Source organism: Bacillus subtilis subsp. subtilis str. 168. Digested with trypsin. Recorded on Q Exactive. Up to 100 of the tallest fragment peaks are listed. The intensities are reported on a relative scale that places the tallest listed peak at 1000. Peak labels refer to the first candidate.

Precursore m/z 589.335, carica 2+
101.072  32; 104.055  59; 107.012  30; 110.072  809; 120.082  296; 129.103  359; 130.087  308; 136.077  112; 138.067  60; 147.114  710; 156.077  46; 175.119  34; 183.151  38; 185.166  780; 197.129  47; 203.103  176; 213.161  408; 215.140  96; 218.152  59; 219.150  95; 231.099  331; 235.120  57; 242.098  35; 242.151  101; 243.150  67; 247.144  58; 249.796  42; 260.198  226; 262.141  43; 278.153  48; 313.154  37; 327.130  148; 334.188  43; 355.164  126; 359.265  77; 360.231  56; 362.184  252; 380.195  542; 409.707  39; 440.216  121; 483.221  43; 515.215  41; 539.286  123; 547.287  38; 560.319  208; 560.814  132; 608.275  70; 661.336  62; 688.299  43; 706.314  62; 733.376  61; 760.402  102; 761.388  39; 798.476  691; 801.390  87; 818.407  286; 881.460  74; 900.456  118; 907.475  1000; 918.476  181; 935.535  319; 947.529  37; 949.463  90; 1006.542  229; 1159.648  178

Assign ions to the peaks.
y1 = 147.114 | y2 = 260.198 | y3 = 359.265 | y7 = 798.476 | y8 = 935.535 | b3 = 380.195 | b6 = 706.314 | b8 = 918.476 | y1-H2O = 129.103 | y1-NH3 = 130.087 | b3-H2O = 362.184 | b6-H2O = 688.299 | b7-H2O = 801.390 | b8-H2O = 900.456 | a2 = 215.140 | int(PND) = 327.130 | int(PNDI) = 440.216 | int(PNDIV) = 539.286 | immonium H = 110.072

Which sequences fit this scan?
EIHPNDIVIK
How sure: very high
Runners-up: none in contention

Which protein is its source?
(R,R)-butanediol dehydrogenase (bdhA, O34788), residues 274 to 283.

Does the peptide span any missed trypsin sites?
No missed sites.